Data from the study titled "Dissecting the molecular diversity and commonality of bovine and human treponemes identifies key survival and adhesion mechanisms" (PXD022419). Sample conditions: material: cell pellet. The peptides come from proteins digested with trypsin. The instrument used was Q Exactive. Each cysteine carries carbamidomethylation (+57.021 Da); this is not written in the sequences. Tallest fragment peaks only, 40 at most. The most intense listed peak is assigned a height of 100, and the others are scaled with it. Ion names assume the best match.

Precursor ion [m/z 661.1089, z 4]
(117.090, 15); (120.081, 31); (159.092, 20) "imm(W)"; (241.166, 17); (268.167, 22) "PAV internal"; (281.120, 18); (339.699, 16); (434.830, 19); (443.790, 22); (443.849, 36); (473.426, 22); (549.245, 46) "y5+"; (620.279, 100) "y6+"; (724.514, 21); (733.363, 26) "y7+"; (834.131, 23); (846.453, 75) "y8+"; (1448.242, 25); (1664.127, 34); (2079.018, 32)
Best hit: TSLPAVWAGGDIVLGASTVILAMGEGR
Probability correct: 60%
Lower-ranked matches: anything else, 40%